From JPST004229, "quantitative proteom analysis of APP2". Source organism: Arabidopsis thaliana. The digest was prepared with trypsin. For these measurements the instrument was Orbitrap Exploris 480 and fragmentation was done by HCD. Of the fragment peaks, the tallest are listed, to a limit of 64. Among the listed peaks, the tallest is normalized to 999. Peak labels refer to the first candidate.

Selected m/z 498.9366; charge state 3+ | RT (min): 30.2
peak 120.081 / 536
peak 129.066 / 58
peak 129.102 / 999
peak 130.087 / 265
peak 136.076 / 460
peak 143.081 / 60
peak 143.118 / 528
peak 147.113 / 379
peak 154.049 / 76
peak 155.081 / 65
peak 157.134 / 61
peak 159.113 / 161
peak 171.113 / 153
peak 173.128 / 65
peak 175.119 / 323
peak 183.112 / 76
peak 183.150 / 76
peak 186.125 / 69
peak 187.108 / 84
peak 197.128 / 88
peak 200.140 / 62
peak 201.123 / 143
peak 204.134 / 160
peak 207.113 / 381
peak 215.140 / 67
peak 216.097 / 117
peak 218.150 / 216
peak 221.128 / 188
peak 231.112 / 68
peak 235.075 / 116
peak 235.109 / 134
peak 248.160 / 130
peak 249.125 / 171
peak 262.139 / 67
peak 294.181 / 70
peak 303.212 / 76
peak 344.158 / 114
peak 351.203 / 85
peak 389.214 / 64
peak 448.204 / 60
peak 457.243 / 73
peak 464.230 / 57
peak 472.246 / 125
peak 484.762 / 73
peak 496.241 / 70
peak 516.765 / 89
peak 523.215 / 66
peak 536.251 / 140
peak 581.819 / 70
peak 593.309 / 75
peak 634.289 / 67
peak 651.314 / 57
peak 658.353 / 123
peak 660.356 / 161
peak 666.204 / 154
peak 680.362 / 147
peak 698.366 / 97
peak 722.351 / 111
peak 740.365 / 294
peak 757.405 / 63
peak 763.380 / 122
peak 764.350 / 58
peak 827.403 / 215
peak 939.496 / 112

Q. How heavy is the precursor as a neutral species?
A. 1493.788 Da, obtained as 3 × (m/z − 1.00728).

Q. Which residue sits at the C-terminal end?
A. Lysine, i.e. K.

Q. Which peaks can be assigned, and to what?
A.
| m/z | ion |
|---|---|
| 147.113 | y1 |
| 218.150 | y2 |
| 496.241 | y4 |
| 740.365 | y6 |
| 939.496 | y8 |
| 698.366 | y12^2 |
| 187.108 | b2 |
| 581.819 | b10^2 |
| 129.102 | y1-H2O |
| 130.087 | y1-NH3 |
| 200.140 | y2-H2O |
| 201.123 | y2-NH3 |
| 722.351 | y6-H2O |
| 159.113 | a2 |
| 344.158 | SQQ internal |
| 457.243 | SQQI internal |
| 120.081 | imm F |
| 136.076 | imm Y |

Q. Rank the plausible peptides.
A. VSQQIAKPFYDAK 0.99

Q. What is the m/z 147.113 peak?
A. The identity of the m/z 147.113 peak is y1: the last residue (K), charge 1+.

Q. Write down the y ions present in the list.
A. y1, y2, y4, y6, y8 and y12.